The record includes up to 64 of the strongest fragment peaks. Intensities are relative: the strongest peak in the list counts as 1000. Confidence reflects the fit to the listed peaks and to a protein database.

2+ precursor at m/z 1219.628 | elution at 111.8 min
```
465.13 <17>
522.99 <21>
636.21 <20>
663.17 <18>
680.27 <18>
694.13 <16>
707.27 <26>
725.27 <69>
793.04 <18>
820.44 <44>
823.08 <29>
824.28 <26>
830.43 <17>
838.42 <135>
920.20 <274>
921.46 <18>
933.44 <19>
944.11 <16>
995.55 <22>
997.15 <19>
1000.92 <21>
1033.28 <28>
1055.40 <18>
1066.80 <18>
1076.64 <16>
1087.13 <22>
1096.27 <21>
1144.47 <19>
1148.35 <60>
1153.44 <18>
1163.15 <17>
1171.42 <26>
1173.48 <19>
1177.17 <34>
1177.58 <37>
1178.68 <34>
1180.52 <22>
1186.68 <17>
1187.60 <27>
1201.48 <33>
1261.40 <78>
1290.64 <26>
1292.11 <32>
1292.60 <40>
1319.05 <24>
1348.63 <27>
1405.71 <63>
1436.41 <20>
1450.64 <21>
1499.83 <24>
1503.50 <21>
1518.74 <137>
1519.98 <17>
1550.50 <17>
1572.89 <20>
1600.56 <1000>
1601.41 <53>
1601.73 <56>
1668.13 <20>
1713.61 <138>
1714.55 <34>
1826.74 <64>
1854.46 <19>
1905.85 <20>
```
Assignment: LASQVLLIPEIIDIPEEDC[Carbamidomethyl]DR (0.99)
Mods: carbamidomethylation on C19; Observed mass: 2437.241 Da; Order not fixed by the main ion series: L1-L6, E10-I11, E17-R21
Ions assigned:
1600.56: y13
920.20: y7
1713.61: y14
1518.74: b14
838.42: b8
1261.40: y10
725.27: b7
1826.74: y15
1405.71: b13
1148.35: y9
1601.41: y13 M+1
820.44: b8-H2O
1177.58: b11
1714.55: y14 M+1
1178.68: b11 M+1
823.08: y6
1033.28: y8
1290.64: b12
707.27: b7-H2O
1503.50: y12
694.13: y5

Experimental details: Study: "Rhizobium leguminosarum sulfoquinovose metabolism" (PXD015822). Source organism: Rhizobium cf. leguminosarum. The protease used was trypsin. MS instrument: LTQ Orbitrap Elite | fragmentation: CID. Low-resolution MS/MS; allow 0.5 m/z on fragment masses.